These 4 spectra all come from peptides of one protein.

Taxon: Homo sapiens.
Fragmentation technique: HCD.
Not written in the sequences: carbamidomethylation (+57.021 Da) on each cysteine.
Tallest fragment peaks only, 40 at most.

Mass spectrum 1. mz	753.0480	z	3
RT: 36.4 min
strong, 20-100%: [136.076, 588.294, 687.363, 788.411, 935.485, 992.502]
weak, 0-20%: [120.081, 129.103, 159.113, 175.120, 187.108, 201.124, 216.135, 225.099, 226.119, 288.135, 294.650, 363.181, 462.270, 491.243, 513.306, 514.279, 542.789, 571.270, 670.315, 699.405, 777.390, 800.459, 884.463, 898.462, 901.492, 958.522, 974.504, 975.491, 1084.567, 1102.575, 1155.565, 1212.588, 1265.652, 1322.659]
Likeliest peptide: SVSKPTVTTGSGYGFTVPQGMR
How sure: firm, 99%
Other possibilities: none
Peaks accounted for:
m/z 120.081: immonium F
m/z 136.076: immonium Y
m/z 159.113: a2
m/z 175.120: y1
m/z 187.108: b2
m/z 201.124: int TV
m/z 216.135: int SK
m/z 226.119: int PQ
m/z 294.650: y5^2+
m/z 363.181: y3
m/z 491.243: y4
m/z 514.279: b11-18^2+
m/z 542.789: b12-18^2+
m/z 571.270: y5-17
m/z 588.294: y5
m/z 670.315: y13-17^2+
m/z 687.363: y6
m/z 699.405: b7
m/z 788.411: y7
m/z 800.459: b8
m/z 935.485: y8
m/z 958.522: b10
m/z 992.502: y9
m/z 1084.567: b12-18
m/z 1102.575: b12
m/z 1155.565: y10
m/z 1212.588: y11
m/z 1265.652: b13
m/z 1322.659: b14

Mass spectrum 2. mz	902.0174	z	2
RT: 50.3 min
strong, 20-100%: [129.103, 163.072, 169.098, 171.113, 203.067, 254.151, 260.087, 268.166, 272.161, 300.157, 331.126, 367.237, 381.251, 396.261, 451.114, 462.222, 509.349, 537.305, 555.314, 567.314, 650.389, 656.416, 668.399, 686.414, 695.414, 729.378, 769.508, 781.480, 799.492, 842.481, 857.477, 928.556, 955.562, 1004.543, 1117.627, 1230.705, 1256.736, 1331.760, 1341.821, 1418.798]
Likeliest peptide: VATLSTLLFKPAVIADSG
How sure: firm, 99%
Other possibilities: none
Peaks accounted for:
m/z 163.072: y2
m/z 169.098: int PA
m/z 171.113: b2
m/z 203.067: int DS
m/z 254.151: b3-18
m/z 260.087: y3-18
m/z 268.166: int PAV
m/z 272.161: b3
m/z 300.157: int IAD
m/z 331.126: y4-18
m/z 367.237: b4-18
m/z 381.251: int PAVI
m/z 396.261: int KPAV
m/z 462.222: y5
m/z 555.314: b6-18
m/z 567.314: int PAVIAD
m/z 668.399: b7-18
m/z 686.414: b7
m/z 729.378: y8
m/z 781.480: b8-18
m/z 799.492: b8
m/z 857.477: y9
m/z 928.556: b9-18
m/z 1004.543: y10
m/z 1117.627: y11
m/z 1230.705: y12
m/z 1331.760: y13
m/z 1341.821: b13
m/z 1418.798: y14

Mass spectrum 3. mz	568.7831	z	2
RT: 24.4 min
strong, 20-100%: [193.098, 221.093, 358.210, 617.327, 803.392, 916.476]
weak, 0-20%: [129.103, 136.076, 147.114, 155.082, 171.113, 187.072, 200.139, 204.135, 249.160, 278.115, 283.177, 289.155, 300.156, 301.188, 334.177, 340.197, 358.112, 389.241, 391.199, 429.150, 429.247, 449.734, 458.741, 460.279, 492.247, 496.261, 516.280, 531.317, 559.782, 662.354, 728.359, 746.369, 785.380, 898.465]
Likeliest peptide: GYLGETSAGPGK
How sure: firm, 99%
Other possibilities: none
Peaks accounted for:
m/z 129.103: y1-18
m/z 136.076: immonium Y
m/z 147.114: y1
m/z 155.082: int GP
m/z 171.113: int LG
m/z 187.072: int GE
m/z 193.098: a2
m/z 204.135: y2
m/z 221.093: b2
m/z 283.177: y3-18
m/z 300.156: int LGE
m/z 301.188: y3
m/z 334.177: b3
m/z 340.197: y4-18
m/z 358.210: y4
m/z 391.199: b4
m/z 429.247: y5
m/z 449.734: y10-18^2+
m/z 458.741: y10^2+
m/z 516.280: y6
m/z 559.782: precursor-18^2+
m/z 617.327: y7
m/z 728.359: y8-18
m/z 746.369: y8
m/z 785.380: y9-18
m/z 803.392: y9
m/z 898.465: y10-18
m/z 916.476: y10

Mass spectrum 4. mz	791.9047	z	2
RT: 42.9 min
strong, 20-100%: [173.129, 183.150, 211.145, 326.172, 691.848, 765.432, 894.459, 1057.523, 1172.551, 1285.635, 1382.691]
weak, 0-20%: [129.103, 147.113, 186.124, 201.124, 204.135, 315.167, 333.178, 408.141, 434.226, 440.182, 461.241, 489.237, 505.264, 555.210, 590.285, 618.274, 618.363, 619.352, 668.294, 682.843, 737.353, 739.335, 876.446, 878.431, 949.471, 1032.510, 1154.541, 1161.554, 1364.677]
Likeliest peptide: TVPLDYEFLATEGK
How sure: firm, 99%
Other possibilities: none
Peaks accounted for:
m/z 129.103: y1-18
m/z 147.113: y1
m/z 173.129: a2
m/z 183.150: int PL-28
m/z 186.124: y2-18
m/z 201.124: b2
m/z 204.135: y2
m/z 211.145: int PL
m/z 315.167: y3-18
m/z 326.172: int PLD
m/z 333.178: y3
m/z 408.141: int DYE
m/z 434.226: y4
m/z 440.182: int YEF
m/z 461.241: int EFLA
m/z 489.237: int PLDY
m/z 505.264: y5
m/z 555.210: int DYEF
m/z 682.843: y12-18^2+
m/z 691.848: y12^2+
m/z 876.446: y8-18
m/z 894.459: y8
m/z 1057.523: y9
m/z 1154.541: y10-18
m/z 1172.551: y10
m/z 1285.635: y11
m/z 1364.677: y12-18
m/z 1382.691: y12

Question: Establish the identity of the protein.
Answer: V-set and immunoglobulin domain-containing protein 4 (VSIG4, Q9Y279).

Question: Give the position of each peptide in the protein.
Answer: SVSKPTVTTGSGYGFTVPQGMR (139-160), VATLSTLLFKPAVIADSG (190-207), GYLGETSAGPGK (269-280), TVPLDYEFLATEGK (383-396).

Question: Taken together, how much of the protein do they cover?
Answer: 17%, that is 66 of 399 residues.